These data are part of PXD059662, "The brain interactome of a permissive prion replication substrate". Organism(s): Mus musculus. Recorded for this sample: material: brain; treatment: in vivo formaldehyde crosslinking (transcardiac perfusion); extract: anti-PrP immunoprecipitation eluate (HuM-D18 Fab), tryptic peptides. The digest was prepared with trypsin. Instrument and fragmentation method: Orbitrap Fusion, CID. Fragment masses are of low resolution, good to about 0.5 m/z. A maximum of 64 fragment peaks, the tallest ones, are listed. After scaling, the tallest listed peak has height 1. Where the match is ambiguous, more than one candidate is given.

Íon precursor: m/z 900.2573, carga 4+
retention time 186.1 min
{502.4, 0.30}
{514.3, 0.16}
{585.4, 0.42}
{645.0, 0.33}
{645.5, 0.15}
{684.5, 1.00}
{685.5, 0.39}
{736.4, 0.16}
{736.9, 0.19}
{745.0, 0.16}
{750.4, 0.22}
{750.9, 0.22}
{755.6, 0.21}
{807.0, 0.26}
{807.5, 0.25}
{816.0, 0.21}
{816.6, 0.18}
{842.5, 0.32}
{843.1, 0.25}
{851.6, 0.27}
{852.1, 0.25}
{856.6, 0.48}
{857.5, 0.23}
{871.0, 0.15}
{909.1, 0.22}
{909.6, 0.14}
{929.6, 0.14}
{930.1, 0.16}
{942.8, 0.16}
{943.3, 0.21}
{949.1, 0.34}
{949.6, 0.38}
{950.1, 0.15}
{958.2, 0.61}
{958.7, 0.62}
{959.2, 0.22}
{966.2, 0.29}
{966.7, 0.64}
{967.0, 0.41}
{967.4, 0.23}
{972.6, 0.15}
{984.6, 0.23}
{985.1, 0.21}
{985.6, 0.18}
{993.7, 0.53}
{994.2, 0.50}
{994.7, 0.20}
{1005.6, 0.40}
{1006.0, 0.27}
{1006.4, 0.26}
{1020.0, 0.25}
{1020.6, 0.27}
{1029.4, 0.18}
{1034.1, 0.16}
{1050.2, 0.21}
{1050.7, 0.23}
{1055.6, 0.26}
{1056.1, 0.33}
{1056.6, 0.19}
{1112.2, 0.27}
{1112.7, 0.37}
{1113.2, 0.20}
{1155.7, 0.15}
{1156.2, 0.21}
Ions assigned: y4 (514.3), y5 +A (585.4), y6 +V (684.5), y7 +A (755.6), y8 +T (856.6), y9^2+ +K[iTRAQ8plex] (645.0), y16^2+ (929.6), y17^2+ +G (958.2), y18^2+ +A (993.7), y19^2+ +L (1050.2), b13^2+ (842.5), b14^2+ +G (871.0), b16^2+ +GV (949.1), b18^2+ +AA (1020.0), b20^2+ +AI (1112.2), b21^2+ +S (1155.7), b25^3+ (1005.6), b17^2+ or y18-H2O^2+ (984.6), y6 isotope (685.5), y8 isotope (857.5)
Likeliest peptide: [Acetyl]-TDAAVSFAK[iTRAQ8plex]DFLAGGVAAAISK[iTRAQ8plex]TAVAPIER
Match probability: 0.99
Lower-ranked matches: none
Molecular formula: C148[13C]14H265N41[15N]2O48; Theoretical neutral mass: 3597.0028 Da; Share of listed intensity explained: 38%; Organism: Mus musculus; Precursor neutral mass: 3597.000 Da